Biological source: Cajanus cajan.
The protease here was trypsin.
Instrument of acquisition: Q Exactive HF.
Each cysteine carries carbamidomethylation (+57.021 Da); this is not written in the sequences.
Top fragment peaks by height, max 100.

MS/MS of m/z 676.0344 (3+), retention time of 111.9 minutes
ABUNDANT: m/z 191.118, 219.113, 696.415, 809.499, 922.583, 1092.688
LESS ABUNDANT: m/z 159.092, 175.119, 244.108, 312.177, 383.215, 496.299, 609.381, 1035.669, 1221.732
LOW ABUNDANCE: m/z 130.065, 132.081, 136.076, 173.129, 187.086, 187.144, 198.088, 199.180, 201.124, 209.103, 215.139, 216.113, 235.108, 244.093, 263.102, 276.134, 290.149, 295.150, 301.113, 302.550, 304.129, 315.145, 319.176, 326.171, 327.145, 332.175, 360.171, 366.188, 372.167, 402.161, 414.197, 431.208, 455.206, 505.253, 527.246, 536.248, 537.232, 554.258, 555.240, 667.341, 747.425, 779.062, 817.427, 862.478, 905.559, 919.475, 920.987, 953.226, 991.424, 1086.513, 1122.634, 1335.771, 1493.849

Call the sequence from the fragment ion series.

Precursor neutral mass is 2025.081 Da (m/z 676.0344, charge state 3+).

y ladder as read from the C-terminus, with water plus a proton (19.018) as the base:
y1 175.119: +156.101 = R
y2 312.177: +137.058 = H
y3 383.215: +71.038 = A
y4 496.299: +113.084 = L/I
y5 609.381: +113.082 = L/I
y6 696.415: +87.034 = S
y7 809.499: +113.084 = L/I
y8 922.583: +113.084 = L/I
y9 1035.669: +113.086 = L/I
y10 1092.688: +57.019 = G
y11 1221.732: +129.044 = E
y12 1335.771: +114.039 = N
y14 1493.849: +158.078 = a gap, perhaps A + S, or G + T
Delta mass, final y ion to intact peptide (MH+): 532.24 = residues not identified by this step

From the N-terminus, the b series, with one proton (1.007) as its origin:
b2 219.113: +218.106 = a gap, perhaps A + F
b3 290.149: +71.036 = A
b? 991.424: +701.275 = residues not identified by this step

Given the precursor mass, the b ion at 290.149 and the y ion at 1493.849 break bonds that are 243.10 apart: a gap, perhaps D + Q, or E + N, or G + W

These singly charged ions give only part of the sequence: [218.106]A[243.10][158.078]NEGLLLSLLAHR. I and L are not distinguished.

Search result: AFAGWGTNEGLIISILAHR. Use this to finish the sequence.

- AF: calculated 218.106, observed 218.106
- GW: calculated 243.101, observed 243.10
- GT: calculated 158.069, observed 158.078
Calculated mass 2025.080 Da; observed 2025.081 Da.

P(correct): 99%
Fragment matches: 175.119 (y1+) | 312.177 (y2+) | 383.215 (y3+) | 496.299 (y4+) | 609.381 (y5+) | 696.415 (y6+) | 809.499 (y7+) | 922.583 (y8+) | 1035.669 (y9+) | 1092.688 (y10+) | 1221.732 (y11+) | 1335.771 (y12+) | 1493.849 (y14+) | 747.425 (y14++) | 219.113 (b2+) | 290.149 (b3+) | 991.424 (b10+) | 295.150 (y2-NH3+) | 366.188 (y3-NH3+) | 905.559 (y8-NH3+) | 191.118 (a2+) | 173.129 (int(IS-CO)) | 201.124 (int(IS)) | 209.103 (int(AH)) | 216.113 (int(GW-CO)) | 244.093 (int(NE)) | 244.108 (int(GW)) | 276.134 (int(FAG)) | 301.113 (int(NEG)) | 315.145 (int(AGW)) | 372.167 (int(AGWG)) | 402.161 (int(GTNE)) | 414.197 (int(NEGL)) | 159.092 (imm. W)